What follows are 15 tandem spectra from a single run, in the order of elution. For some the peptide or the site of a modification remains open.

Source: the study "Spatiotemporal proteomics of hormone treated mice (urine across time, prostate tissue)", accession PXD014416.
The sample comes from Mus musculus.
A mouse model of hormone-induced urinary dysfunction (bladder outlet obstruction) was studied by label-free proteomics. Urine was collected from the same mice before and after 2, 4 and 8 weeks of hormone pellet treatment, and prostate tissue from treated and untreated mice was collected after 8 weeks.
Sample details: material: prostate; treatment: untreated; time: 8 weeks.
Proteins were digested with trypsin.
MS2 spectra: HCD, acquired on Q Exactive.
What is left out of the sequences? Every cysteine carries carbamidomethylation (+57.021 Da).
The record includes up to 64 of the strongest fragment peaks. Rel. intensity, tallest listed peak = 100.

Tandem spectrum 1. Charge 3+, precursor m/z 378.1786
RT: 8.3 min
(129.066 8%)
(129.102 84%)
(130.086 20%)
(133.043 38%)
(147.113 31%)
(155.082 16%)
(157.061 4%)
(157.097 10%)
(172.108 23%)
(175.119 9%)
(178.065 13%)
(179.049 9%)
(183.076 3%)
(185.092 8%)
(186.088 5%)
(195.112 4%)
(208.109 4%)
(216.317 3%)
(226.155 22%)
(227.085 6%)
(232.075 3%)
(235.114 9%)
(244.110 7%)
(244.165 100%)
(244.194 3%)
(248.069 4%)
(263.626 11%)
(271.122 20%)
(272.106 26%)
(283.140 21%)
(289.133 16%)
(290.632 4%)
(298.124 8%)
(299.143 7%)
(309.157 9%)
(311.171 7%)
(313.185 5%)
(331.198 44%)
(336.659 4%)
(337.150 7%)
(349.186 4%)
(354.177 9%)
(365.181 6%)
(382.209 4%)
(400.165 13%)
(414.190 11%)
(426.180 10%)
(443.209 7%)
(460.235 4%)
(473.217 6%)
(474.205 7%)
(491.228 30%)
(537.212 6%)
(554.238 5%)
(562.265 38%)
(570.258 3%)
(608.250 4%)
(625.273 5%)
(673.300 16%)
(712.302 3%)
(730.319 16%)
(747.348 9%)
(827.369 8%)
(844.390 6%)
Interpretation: CKPGQACSPK [near certain, 99%]
Monoisotopic mass: 1131.5165 Da | Share of listed intensity explained: 77% | Precursor neutral mass: 1131.514 Da | Cleavage: one end was not made by the enzyme | Order taken from the database: C1-K2
Fragment matches:
129.102  y(1)-H2O
130.086  y(1)-NH3
133.043  a(1)
147.113  y(1)
155.082  int(PG)
157.097  y(3)-H2O^2
185.092  int(SP)
186.088  int(GQ)
226.155  y(2)-H2O
232.075  int(AC)
244.165  y(2)
248.069  int(CS)
271.122  b(2)-H2O
272.106  b(2)-NH3
283.140  int(PGQ)
289.133  b(2)
313.185  y(3)-H2O
331.198  y(3)
336.659  y(6)-H2O^2
337.150  y(6)-NH3^2
354.177  int(PGQA)
414.190  y(8)-NH3^2
426.180  b(4)-NH3
443.209  b(4)
473.217  y(4)-H2O
474.205  y(4)-NH3
491.228  y(4)
554.238  b(5)-NH3
562.265  y(5)
625.273  b(6)-NH3
673.300  y(6)-NH3
730.319  y(7)-NH3
747.348  y(7)
827.369  y(8)-NH3
844.390  y(8)

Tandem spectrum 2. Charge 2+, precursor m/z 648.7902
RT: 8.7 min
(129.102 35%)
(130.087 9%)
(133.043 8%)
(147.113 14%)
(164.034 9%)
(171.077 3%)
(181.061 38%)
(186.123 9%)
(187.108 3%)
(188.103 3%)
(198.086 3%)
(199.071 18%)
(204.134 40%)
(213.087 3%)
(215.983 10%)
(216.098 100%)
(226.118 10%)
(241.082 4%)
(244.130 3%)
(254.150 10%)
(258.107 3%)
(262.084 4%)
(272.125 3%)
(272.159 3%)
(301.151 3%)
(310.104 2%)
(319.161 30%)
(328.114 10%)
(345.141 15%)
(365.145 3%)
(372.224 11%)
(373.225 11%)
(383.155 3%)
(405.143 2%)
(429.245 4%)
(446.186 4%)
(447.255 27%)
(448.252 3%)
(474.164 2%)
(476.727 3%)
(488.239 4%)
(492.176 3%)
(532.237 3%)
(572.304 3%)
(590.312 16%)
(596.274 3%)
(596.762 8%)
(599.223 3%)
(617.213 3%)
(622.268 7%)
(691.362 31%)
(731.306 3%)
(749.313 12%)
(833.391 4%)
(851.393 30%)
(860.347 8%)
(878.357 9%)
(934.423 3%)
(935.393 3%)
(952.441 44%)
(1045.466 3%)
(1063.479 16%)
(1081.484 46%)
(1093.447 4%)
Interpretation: SQETCTE[+14.0157]KDGK [very likely, 90%]
Monoisotopic mass: 1295.5663 Da | Share of listed intensity explained: 77% | Precursor neutral mass: 1295.566 Da | Order taken from the database: S1-Q2
Fragment matches:
129.102  y(1)-H2O
130.087  y(1)-NH3
133.043  immonium C(cam)
147.113  y(1)
186.123  y(2)-H2O
187.108  y(2)-NH3
188.103  a(2)
198.086  b(2)-H2O
199.071  b(2)-NH3
204.134  y(2)
216.098  b(2)
244.130  int(KD)
254.150  int(E[+14.0157]K-H2O)
258.107  int(QE)
262.084  int(TC)
272.159  int(E[+14.0157]K)
301.151  y(3)-H2O
319.161  y(3)
328.114  b(3)-NH3
345.141  b(3)
405.143  int(CTE[+14.0157])
429.245  y(4)-H2O
446.186  b(4)
447.255  y(4)
476.727  y(8)^2
488.239  int(TE[+14.0157]KD)
492.176  int(ETCT)
532.237  y(9)-H2O^2
572.304  y(5)-H2O
590.312  y(5)
596.274  y(10)-H2O^2
596.762  y(10)-NH3^2
691.362  y(6)
851.393  y(7)
934.423  y(8)-H2O
952.441  y(8)
1063.479  y(9)-H2O
1081.484  y(9)
1093.447  b(9)

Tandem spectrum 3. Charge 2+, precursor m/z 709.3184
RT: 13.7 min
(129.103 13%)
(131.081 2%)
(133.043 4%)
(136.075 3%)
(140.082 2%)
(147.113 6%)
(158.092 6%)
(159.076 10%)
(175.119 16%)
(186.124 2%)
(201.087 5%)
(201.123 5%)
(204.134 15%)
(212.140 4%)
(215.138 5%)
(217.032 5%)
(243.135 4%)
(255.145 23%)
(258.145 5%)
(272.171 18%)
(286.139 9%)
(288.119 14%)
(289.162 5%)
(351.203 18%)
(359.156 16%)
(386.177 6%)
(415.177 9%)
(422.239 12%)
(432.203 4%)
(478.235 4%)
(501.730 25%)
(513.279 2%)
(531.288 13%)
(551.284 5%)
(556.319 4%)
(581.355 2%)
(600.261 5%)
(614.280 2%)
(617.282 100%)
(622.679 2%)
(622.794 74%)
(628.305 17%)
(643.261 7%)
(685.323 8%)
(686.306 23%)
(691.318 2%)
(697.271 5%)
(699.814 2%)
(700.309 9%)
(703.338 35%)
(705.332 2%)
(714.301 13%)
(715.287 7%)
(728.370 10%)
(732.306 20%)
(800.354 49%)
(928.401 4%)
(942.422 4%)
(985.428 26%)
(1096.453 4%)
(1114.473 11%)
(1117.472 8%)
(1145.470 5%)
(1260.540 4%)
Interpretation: GDIEGGRDGQCPR at M+1 [near certain, 99%]
Monoisotopic mass: 1415.6212 Da | Share of listed intensity explained: 63% | Precursor neutral mass: 1416.622 Da (M+1 peak) | Order taken from the database: G1-D2, G5-R7, G9-Q10
Fragment matches:
133.043  immonium C(cam)
158.092  y(1)-NH3
175.119  y(1)
215.138  int(IE-CO)
243.135  int(IE)
255.145  y(2)-NH3
258.145  a(3)
272.171  y(2)
286.139  b(3)
386.177  int(GGRD)
415.177  b(4)
432.203  y(3)
501.730  y(9)^2
600.261  y(5)-NH3
614.280  y(11)-NH3^2
617.282  y(5)
622.794  y(11)^2
685.323  b(7)
699.814  precursor-H2O^2
700.309  precursor-NH3^2
714.301  y(6)-H2O
715.287  y(6)-NH3
732.306  y(6)
800.354  b(8)
928.401  y(8)-NH3
985.428  b(10)
1114.473  y(10)-NH3
1117.472  a(11)
1145.470  b(11)

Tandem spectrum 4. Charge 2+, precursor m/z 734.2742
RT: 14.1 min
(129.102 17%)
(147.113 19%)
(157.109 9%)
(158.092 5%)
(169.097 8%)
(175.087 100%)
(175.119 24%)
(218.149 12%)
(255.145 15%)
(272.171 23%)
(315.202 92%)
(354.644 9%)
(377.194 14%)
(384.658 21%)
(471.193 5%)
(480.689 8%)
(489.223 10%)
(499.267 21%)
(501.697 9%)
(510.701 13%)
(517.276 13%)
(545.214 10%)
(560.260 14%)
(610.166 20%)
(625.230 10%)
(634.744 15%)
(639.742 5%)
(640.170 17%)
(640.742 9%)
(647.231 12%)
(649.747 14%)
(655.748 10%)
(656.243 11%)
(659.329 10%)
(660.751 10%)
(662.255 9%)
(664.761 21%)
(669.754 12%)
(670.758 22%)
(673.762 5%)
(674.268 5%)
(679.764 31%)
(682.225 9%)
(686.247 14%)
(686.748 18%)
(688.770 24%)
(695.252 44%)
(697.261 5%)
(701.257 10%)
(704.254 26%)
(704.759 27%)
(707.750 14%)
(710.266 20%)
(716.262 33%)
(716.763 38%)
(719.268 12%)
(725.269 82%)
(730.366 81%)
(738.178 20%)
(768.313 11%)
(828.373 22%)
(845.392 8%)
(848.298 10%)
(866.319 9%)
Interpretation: no reliable match
Precursor neutral mass: 1466.534 Da

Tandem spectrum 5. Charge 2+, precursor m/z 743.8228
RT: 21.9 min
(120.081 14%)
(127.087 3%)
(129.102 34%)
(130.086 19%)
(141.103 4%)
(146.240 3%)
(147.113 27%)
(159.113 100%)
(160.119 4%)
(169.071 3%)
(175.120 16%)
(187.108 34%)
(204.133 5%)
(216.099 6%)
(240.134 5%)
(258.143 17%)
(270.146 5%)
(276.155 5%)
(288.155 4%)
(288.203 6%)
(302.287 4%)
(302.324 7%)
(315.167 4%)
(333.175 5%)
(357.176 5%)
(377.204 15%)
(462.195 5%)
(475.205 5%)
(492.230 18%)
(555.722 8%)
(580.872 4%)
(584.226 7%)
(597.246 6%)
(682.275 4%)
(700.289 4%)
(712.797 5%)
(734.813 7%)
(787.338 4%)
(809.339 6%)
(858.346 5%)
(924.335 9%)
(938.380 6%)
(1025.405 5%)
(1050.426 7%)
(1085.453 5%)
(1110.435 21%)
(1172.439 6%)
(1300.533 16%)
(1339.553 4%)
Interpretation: SVTNFESAHDTEK and a sodium ion in place of a proton (+21.982 Da), position not fixed by the fragments [very likely, 90%]
Precursor neutral mass: 1485.631 Da
Fragment matches:
120.081  immonium F
129.102  y(1)-H2O
130.086  y(1)-NH3
147.113  y(1)
159.113  a(2)
187.108  b(2)
216.099  int(TN)
258.143  y(2)-H2O
270.146  b(3)-H2O
276.155  y(2)
288.155  b(3)
315.167  int(VTN)
377.204  y(3)
475.205  y(4)-NH3
492.230  y(4)
555.722  b(10)^2
597.246  b(11)-H2O^2
682.275  b(6)-H2O
700.289  b(6)
734.813  precursor-H2O^2
787.338  b(7)
858.346  b(8)
938.380  y(8)
1085.453  y(9)
1110.435  b(10)
1300.533  y(11)

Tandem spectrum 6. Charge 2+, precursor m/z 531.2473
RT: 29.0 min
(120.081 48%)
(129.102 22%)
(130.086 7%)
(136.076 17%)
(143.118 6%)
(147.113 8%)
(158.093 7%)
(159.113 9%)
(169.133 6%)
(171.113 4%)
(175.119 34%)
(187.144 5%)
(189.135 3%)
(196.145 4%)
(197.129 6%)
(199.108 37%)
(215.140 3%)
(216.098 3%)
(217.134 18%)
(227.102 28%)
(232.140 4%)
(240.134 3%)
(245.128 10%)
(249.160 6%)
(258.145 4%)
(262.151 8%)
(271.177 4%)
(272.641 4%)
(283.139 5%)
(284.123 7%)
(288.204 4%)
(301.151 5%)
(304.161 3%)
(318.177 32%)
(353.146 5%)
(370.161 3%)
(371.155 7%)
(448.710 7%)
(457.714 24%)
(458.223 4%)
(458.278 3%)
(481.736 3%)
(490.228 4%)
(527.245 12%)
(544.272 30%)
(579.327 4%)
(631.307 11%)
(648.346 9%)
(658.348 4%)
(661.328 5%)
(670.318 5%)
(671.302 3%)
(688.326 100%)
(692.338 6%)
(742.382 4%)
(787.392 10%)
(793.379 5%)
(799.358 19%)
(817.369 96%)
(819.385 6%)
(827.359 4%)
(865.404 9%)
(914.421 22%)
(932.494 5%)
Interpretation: FPEGSPEE[+14.0157]R [likely, 80%] or FPEGSPE[+14.0157]ER [long shot, 5%]
The doubt is over which residue is modified.
Precursor neutral mass: 1060.480 Da
Fragment matches, assuming the first:
120.081  immonium F
158.093  y(1)-NH3
175.119  y(1)
199.108  int(PE-CO)
217.134  a(2)
227.102  int(PE)
245.128  b(2)
272.641  y(4)^2
284.123  int(PEG)
301.151  y(2)-NH3
318.177  y(2)
370.161  int(PEE[+14.0157])
371.155  int(PEGS)
448.710  y(8)-H2O^2
457.714  y(8)^2
527.245  y(4)-NH3
544.272  y(4)
631.307  y(5)
670.318  y(6)-H2O
671.302  y(6)-NH3
688.326  y(6)
799.358  y(7)-H2O
817.369  y(7)
914.421  y(8)

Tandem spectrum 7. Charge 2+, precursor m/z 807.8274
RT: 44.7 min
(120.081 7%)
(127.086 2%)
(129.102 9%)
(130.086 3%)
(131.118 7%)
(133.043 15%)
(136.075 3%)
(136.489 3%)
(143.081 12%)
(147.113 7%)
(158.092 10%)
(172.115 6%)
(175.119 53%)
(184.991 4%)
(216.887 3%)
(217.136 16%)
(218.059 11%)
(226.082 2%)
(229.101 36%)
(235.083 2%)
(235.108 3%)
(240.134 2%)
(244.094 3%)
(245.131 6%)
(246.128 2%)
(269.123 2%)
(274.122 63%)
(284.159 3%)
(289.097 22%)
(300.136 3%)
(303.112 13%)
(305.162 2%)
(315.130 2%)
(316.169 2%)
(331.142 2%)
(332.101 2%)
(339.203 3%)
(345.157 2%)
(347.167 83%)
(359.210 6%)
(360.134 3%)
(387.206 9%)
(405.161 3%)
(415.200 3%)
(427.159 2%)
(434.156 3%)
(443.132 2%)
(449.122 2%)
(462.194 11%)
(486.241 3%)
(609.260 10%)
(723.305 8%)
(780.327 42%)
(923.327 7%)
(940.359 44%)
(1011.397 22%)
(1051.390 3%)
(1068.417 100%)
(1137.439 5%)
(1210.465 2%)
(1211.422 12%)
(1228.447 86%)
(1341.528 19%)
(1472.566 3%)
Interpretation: AAMLCGACGNFDGDR [near certain, 99%]
Monoisotopic mass: 1613.6385 Da | Share of listed intensity explained: 82% | Precursor neutral mass: 1613.640 Da | Cleavage: one end was not made by the enzyme | Order taken from the database: G13-D14
Fragment matches:
120.081  immonium F
133.043  immonium C(cam)
143.081  b(2)
158.092  y(1)-NH3
175.119  y(1)
217.136  int(ML-CO)
218.059  int(CG)
245.131  int(ML)
246.128  a(3)
274.122  b(3)
289.097  int(CGA)
316.169  int(AML)
331.142  int(LCG)
332.101  int(CGN)
347.167  y(3)
359.210  a(4)
387.206  b(4)
405.161  int(MLC)
462.194  y(4)
609.260  y(5)
723.305  y(6)
780.327  y(7)
923.327  y(8)-NH3
940.359  y(8)
1011.397  y(9)
1051.390  y(10)-NH3
1068.417  y(10)
1211.422  y(11)-NH3
1228.447  y(11)
1341.528  y(12)
1472.566  y(13)

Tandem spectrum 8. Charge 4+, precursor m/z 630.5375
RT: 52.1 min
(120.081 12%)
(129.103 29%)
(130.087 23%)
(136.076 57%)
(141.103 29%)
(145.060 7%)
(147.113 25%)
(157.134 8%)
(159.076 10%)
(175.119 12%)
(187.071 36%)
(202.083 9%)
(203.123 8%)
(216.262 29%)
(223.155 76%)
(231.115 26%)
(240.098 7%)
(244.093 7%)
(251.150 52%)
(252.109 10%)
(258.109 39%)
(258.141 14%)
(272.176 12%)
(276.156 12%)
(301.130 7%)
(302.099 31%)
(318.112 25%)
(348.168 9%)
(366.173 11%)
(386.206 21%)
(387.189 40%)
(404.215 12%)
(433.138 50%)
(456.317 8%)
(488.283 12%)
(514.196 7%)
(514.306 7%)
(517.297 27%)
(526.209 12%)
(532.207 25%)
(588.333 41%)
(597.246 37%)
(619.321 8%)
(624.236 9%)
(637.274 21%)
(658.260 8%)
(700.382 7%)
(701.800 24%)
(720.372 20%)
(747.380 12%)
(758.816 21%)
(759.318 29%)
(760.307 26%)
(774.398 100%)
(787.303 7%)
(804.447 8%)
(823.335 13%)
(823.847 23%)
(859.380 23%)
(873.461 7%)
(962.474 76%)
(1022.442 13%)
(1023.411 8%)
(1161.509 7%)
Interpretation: HIDCAYVYHNENEVGEAIQEK at M+1 [near certain, 99%]
Monoisotopic mass: 2517.1231 Da | Share of listed intensity explained: 63% | Precursor neutral mass: 2518.121 Da (M+1 peak) | Order taken from the database: H1-I2, H9-N10, G15-E16
Fragment matches:
129.103  y(1)-H2O
130.087  y(1)-NH3
136.076  immonium Y
147.113  y(1)
159.076  int(GE-CO)
187.071  int(GE)
223.155  a(2)
240.098  int(QE-H2O)
244.093  int(NE)
251.150  b(2)
252.109  int(HN)
258.109  int(QE)
258.141  y(2)-H2O
276.156  y(2)
301.130  int(YH)
348.168  b(3)-H2O
366.173  b(3)
386.206  y(3)-H2O
387.189  y(3)-NH3
404.215  y(3)
517.297  y(4)
526.209  b(4)
588.333  y(5)
597.246  b(5)
637.274  b(10)^2
701.800  b(11)^2
758.816  b(12)^2
759.318  b(12)^2+i
760.307  b(6)
774.398  y(7)
823.335  b(13)^2
859.380  b(7)
873.461  y(8)
1022.442  b(8)

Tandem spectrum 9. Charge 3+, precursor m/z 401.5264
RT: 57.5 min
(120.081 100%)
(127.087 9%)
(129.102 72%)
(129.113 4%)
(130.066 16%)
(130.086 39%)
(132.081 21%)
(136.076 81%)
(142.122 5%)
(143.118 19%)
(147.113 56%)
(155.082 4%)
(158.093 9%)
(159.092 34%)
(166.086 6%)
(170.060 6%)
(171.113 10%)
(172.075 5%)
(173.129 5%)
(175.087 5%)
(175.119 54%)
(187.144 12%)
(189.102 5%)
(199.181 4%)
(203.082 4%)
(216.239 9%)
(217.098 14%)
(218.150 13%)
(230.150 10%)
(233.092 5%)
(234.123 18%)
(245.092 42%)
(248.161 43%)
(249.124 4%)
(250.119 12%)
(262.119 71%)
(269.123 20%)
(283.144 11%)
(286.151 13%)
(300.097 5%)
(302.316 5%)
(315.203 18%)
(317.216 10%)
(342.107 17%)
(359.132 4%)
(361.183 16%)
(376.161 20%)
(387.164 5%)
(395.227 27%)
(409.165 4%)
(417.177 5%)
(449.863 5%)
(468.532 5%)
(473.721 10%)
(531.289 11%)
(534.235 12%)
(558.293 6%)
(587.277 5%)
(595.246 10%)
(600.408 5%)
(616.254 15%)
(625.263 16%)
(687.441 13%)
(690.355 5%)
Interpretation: NFNPGNYFTK at M+1 [near certain, 99%]
Monoisotopic mass: 1200.5564 Da | Share of listed intensity explained: 56% | Precursor neutral mass: 1201.557 Da (M+1 peak) | Order taken from the database: N1-F2, P4-N6
Fragment matches:
120.081  immonium F
127.087  int(PG-CO)
129.102  y(1)-H2O
130.086  y(1)-NH3
136.076  immonium Y
147.113  y(1)
155.082  int(PG)
230.150  y(2)-H2O
234.123  a(2)
245.092  b(2)-NH3
248.161  y(2)
249.124  int(FT)
262.119  b(2)
269.123  int(NPG)
359.132  b(3)-NH3
376.161  b(3)
395.227  y(3)
558.293  y(4)

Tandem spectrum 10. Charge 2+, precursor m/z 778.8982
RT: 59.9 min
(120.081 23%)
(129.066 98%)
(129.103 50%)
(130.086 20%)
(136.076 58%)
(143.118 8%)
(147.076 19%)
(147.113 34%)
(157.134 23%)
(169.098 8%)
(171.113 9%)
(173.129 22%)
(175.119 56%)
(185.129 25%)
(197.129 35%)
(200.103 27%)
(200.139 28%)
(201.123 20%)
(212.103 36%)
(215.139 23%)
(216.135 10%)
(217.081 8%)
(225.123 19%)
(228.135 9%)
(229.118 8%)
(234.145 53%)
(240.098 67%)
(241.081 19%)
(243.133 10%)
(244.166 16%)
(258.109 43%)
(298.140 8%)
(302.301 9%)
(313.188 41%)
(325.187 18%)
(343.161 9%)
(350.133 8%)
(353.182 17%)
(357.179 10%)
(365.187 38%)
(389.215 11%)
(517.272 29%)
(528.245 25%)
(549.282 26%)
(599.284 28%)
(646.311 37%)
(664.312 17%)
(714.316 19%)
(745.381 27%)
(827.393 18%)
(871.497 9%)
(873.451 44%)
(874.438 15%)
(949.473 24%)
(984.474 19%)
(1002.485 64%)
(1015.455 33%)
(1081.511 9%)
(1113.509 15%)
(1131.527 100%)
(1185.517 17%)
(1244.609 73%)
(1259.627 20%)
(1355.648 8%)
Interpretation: IAQLEEQVEQE[+14.0157]AR [very likely, 85%]
Monoisotopic mass: 1555.7842 Da | Share of listed intensity explained: 34% | Precursor neutral mass: 1555.782 Da | Order taken from the database: I1-A2, E11-A12
Fragment matches:
157.134  a(2)
175.119  y(1)
185.129  b(2)
313.188  b(3)
343.161  int(QE[+14.0157]A)
357.179  int(EQV)
389.215  y(3)
517.272  y(4)
646.311  y(5)
745.381  y(6)
873.451  y(7)
984.474  y(8)-H2O
1002.485  y(8)
1113.509  y(9)-H2O
1131.527  y(9)
1244.609  y(10)
1355.648  y(11)-NH3

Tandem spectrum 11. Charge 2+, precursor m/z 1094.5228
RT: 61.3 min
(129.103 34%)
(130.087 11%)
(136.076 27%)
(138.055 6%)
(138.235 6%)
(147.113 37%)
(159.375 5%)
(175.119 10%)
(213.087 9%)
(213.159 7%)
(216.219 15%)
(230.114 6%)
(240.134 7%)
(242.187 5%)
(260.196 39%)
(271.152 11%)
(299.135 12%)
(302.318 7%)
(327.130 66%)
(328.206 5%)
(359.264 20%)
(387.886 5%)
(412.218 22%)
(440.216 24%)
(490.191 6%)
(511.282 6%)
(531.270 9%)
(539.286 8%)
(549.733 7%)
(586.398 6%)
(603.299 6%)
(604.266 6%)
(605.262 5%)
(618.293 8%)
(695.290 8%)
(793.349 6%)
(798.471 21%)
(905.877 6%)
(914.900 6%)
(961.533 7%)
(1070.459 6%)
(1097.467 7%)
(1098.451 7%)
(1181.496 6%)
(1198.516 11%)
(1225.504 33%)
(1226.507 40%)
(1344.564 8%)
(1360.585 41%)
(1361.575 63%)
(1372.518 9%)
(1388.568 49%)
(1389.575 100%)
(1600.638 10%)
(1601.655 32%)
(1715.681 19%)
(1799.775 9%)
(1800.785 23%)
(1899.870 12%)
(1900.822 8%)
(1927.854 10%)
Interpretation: RNPYSSCMTQYPDNIVLK at M+2 [toss-up, 60%] or RNPYSSCMTQ[+0.9840]YPDNIVLK at M+1 [long shot, 35%]
Deamidation and a 13C precursor both add about 1 Da.
Precursor neutral mass: 2187.031 Da (M+2 peak)
Fragment matches, assuming the first:
129.103  y(1)-H2O
130.087  y(1)-NH3
136.076  immonium Y
147.113  y(1)
242.187  y(2)-H2O
260.196  y(2)
271.152  b(2)
327.130  int(PDN)
359.264  y(3)
440.216  int(PDNI)
490.191  int(YPDN)
531.270  b(4)
586.398  y(5)
618.293  b(5)
798.471  y(7)
905.877  b(15)-NH3^2
961.533  y(8)
1225.504  b(10)
1226.507  b(10)+i
1388.568  b(11)
1389.575  b(11)+i
1600.638  b(13)

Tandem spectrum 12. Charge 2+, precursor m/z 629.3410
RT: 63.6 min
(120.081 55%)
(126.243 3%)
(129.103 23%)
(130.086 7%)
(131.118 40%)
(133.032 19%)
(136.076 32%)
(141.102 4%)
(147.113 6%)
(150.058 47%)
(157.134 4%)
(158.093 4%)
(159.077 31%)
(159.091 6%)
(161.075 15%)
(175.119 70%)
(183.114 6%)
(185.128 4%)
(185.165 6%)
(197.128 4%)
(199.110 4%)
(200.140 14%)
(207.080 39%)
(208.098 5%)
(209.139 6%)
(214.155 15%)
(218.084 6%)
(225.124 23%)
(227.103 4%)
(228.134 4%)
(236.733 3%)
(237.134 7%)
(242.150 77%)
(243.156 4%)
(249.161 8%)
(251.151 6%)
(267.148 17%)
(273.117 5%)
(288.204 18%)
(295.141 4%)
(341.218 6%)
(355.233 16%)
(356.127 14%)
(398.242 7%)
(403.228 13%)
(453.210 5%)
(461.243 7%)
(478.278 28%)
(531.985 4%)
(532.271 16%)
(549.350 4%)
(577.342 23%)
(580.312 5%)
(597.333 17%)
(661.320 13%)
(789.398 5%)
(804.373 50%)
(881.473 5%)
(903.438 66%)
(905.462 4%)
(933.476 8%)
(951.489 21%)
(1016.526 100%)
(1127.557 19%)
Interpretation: IQLVE[+14.0157]EELDR [very likely, 85%]
Monoisotopic mass: 1256.6612 Da | Share of listed intensity explained: 46% | Precursor neutral mass: 1256.667 Da | Order taken from the database: I1-Q2, L8-D9
Fragment matches:
158.093  y(1)-NH3
175.119  y(1)
214.155  a(2)
225.124  b(2)-NH3
242.150  b(2)
273.117  y(2)-NH3
341.218  int(QLV)
355.233  b(3)
403.228  y(3)
532.271  y(4)
661.320  y(5)
804.373  y(6)
903.438  y(7)
951.489  b(8)-NH3
1016.526  y(8)
1127.557  y(9)-NH3

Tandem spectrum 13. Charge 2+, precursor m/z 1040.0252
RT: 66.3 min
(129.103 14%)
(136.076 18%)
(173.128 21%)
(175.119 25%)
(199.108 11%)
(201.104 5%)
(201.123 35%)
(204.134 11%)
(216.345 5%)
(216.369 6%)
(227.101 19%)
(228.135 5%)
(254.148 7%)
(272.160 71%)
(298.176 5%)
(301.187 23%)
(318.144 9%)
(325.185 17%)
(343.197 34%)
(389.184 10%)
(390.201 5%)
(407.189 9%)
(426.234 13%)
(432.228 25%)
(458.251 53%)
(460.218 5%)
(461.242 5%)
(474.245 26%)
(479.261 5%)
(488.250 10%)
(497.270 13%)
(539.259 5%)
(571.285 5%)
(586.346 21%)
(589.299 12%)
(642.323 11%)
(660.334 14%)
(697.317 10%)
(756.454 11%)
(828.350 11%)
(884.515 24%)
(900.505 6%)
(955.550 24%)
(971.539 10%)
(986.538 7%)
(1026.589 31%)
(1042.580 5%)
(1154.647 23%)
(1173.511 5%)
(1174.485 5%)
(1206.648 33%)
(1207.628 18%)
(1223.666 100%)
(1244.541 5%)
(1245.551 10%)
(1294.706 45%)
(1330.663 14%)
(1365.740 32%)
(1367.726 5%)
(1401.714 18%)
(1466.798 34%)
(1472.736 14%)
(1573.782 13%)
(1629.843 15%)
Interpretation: no reliable match
Precursor neutral mass: 2078.036 Da

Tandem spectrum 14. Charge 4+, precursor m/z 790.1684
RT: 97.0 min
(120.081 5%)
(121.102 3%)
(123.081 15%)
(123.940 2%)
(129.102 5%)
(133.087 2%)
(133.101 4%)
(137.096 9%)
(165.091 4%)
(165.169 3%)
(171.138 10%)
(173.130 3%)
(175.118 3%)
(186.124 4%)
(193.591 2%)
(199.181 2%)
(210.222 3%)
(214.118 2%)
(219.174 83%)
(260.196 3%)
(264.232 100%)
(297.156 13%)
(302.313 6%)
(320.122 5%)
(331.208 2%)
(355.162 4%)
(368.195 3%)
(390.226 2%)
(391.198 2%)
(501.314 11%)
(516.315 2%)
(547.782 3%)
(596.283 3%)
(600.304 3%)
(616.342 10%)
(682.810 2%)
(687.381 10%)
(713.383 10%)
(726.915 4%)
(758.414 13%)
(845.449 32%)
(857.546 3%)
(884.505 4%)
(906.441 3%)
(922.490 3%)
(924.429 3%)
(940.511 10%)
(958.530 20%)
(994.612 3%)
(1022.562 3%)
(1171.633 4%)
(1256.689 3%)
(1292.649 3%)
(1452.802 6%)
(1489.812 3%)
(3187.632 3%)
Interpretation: FDGVLGMGFPAQAVGGVTPVFDHILSQGVLK at M+1 [toss-up, 60%]
Precursor neutral mass: 3156.644 Da (M+1 peak)
Fragment matches:
120.081  immonium F
129.102  y(1)-H2O
260.196  y(2)
320.122  b(3)
726.915  y(13)^2
857.546  y(8)
924.429  b(9)
994.612  y(9)
1256.689  y(11)
1452.802  y(13)

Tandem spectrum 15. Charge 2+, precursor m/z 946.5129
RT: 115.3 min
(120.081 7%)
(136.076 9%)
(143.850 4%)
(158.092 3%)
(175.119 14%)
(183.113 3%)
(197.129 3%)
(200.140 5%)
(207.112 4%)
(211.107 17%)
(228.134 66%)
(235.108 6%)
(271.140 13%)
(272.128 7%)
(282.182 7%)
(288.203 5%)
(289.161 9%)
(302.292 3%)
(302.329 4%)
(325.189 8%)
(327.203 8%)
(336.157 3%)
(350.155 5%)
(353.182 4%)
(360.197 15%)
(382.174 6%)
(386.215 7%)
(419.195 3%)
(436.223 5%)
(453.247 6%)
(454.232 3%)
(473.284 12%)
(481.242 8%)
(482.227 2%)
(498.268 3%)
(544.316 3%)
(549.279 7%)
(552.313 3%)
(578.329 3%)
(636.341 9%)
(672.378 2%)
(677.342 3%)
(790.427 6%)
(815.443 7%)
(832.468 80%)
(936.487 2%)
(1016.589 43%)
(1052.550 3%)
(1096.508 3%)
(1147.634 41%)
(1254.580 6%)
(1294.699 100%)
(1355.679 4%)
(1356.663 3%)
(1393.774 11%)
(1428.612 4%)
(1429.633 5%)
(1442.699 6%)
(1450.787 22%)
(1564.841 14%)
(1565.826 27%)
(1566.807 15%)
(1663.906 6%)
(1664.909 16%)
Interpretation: VQVNGVFMALPVYLAGGR at M+1 [likely, 80%] or VQVN[+0.9840]GVFMALPVYLAGGR [long shot, 20%]
Deamidation and a 13C precursor both add about 1 Da.
Precursor neutral mass: 1891.011 Da (M+1 peak)
Fragment matches, assuming the first:
120.081  immonium F
136.076  immonium Y
158.092  y(1)-NH3
175.119  y(1)
197.129  int(PV)
200.140  a(2)
211.107  b(2)-NH3
228.134  b(2)
271.140  int(VNG)
282.182  int(ALP)
289.161  y(3)
327.203  b(3)
350.155  int(FMA)
360.197  y(4)
473.284  y(5)
481.242  b(5)-NH3
498.268  b(5)
544.316  int(PVYLA)
636.341  y(6)
815.443  y(8)-NH3
832.468  y(8)
1016.589  y(10)
1147.634  y(11)
1294.699  y(12)
1393.774  y(13)
1450.787  y(14)
1564.841  y(15)
1663.906  y(16)
1664.909  y(16)+i